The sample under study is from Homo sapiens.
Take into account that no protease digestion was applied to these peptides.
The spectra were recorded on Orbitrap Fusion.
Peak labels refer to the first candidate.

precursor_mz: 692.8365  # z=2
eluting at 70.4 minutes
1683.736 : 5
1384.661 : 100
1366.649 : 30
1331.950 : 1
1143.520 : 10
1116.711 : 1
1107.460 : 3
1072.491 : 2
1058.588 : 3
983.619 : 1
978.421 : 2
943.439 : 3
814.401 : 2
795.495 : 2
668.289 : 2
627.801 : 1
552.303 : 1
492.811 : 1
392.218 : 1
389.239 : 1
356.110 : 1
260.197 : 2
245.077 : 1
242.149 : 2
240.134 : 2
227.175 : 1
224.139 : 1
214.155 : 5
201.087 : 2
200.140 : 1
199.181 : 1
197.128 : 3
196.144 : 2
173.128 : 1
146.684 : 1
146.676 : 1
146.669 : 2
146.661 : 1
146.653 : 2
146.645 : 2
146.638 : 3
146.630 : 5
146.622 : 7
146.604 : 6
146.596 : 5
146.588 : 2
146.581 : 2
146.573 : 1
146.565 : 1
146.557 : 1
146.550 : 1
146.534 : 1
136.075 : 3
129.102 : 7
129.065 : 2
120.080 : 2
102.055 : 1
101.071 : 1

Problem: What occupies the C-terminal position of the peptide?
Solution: It is leucine or isoleucine (L/I).

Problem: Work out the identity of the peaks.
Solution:
260.20: y(2) +KL
389.24: y(3) +E
552.30: y(4) +Y
814.40: y(6) +DF
943.44: y(7) +E
1072.49: y(8) +E
1143.52: y(9) +A
242.15: b(2) +QI
224.14: b(2)-H2O
668.29: b(6)-H2O
978.42: b(8)-H2O
1107.46: b(9)-H2O
101.07: a(1)
214.16: a(2)
1384.66: prec
102.06: E immonium
120.08: F immonium
136.08: Y immonium

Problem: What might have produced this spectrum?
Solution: QIAEEDFYEKL, 99%

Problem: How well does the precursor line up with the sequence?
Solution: Calc. m/z 692.8352, error +1.9 ppm.

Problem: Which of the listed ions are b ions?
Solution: b2.

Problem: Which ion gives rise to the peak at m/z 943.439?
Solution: Assignment for m/z 943.439: y(7), i.e. the last 7 residues (EDFYEKL), charge 1+.